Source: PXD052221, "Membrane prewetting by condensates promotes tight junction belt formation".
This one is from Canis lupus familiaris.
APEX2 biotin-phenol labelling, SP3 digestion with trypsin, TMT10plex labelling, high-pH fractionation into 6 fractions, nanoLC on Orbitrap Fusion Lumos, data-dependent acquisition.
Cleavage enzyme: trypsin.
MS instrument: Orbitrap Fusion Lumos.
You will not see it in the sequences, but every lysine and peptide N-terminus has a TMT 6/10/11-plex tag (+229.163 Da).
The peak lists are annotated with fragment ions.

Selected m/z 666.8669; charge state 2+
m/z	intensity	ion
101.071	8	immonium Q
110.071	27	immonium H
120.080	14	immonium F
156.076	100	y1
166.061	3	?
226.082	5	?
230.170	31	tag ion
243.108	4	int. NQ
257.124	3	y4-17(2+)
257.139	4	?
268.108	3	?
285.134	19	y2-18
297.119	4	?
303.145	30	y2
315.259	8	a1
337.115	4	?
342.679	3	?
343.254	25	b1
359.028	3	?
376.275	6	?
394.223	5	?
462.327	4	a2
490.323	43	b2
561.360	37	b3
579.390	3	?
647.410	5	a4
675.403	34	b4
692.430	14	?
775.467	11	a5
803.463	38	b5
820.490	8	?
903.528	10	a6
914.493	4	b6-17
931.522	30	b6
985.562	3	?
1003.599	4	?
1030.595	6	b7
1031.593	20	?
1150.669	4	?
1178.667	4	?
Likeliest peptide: LFANQQVFH
Conf.: confident, 99%
Other candidates: none found
Modifications: only the fixed ones
Calculated monoisotopic mass: 1331.7189 Da
Mass error: +0.3 ppm
Bonds covered: 8 of 8
Source protein: LIM domain and actin binding 1 (LIMA1, A0A8C0PHB9)
Position in protein: 404-412
Measured neutral mass: 1331.719 Da
Cleavage: one end was not made by the enzyme
Stretches of unproven order: none